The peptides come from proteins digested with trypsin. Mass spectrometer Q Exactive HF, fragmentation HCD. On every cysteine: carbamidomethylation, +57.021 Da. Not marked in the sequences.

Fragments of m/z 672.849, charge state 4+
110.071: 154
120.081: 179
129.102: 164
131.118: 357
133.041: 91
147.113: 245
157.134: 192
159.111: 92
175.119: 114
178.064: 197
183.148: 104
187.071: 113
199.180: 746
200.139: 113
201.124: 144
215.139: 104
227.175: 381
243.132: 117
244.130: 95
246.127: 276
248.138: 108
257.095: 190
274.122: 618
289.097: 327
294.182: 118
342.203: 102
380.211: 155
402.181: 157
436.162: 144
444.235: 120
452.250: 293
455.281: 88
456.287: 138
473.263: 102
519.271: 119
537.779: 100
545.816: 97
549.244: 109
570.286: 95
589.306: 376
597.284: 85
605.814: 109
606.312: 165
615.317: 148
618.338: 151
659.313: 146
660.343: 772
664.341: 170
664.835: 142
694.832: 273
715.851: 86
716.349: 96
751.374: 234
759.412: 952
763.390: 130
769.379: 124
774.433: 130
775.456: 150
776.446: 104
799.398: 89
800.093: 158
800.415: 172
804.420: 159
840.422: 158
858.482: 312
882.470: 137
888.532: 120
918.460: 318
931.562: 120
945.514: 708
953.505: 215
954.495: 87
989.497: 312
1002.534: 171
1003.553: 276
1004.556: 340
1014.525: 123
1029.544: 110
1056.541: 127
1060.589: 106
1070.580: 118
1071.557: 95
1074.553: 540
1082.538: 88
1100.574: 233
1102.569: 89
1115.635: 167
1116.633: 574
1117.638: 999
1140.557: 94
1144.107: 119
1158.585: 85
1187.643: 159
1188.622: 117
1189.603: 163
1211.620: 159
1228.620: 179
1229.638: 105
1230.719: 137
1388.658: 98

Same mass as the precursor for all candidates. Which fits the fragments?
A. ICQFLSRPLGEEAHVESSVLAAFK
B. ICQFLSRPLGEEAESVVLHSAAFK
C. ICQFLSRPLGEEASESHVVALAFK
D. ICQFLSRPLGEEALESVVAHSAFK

Choice D (ICQFLSRPLGEEALESVVAHSAFK).

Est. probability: 99%
Explained peaks: 110.071 is Imm-H, 120.081 is Imm-F, 129.102 is y1-H2O, 133.041 is Imm-C(cam), 147.113 is y1, 246.127 is a2, 274.122 is b2, 294.182 is y2, 380.211 is y7^2, 402.181 is b3, 436.162 is int CQF, 444.235 is b7-H2O^2, 452.250 is y4, 473.263 is y9^2, 537.779 is y10^2, 549.244 is b4, 589.306 is y5, 597.284 is int PLGEEA, 660.343 is y6, 715.851 is b12^2, 716.349 is b12^2 13C, 751.374 is b13^2, 759.412 is y7, 799.398 is b14-NH3^2, 858.482 is y8, 945.514 is y9, 1002.534 is b8, 1056.541 is y10-H2O, 1070.580 is y20^2, 1074.553 is y10, 1144.107 is y21^2, 1187.643 is y11, 1189.603 is b22-NH3^2
Probably mixed in: GVSLANWVCLAR, charge 2, m/z 673.36; its peaks: 175.119 is y1, 244.130 is b3, 519.271 is y4, 618.338 is y5, 804.420 is y6, 918.460 is y7, 989.497 is y8